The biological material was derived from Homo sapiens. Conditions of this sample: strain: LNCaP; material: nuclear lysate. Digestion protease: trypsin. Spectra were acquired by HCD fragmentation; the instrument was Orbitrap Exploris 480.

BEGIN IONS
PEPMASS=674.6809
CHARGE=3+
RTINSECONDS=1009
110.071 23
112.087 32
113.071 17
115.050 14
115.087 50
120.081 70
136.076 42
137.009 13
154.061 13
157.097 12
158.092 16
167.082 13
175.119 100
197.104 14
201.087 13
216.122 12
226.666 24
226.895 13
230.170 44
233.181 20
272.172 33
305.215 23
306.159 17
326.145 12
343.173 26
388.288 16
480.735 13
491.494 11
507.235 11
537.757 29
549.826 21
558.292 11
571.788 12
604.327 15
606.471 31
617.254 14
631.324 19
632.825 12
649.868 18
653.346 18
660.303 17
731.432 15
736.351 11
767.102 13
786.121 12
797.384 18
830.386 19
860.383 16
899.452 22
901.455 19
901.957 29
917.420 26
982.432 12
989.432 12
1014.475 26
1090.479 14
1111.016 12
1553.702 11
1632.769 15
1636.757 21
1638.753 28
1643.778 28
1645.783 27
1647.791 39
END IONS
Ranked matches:
* (+304.21)-M(+15.99)K(+304.21)TEAESNSNMR	leaning, 75%
* (+304.21)-MK(+304.21)TEAESNSNM(+15.99)R	doubtful, 15%
Same sequence; the site is what is uncertain.
Protein match: Pericentriolar material 1 protein (PCM1, Q15154); Residues: 1530-1541; Measured neutral mass: 2021.021 Da
Peaks accounted for (best match):
imm R-NH3	112.09
y1-NH3	158.09
y1	175.12
intact tag	305.22
y2	306.16
y4	507.24
precursor-CH4SO(3+)	653.35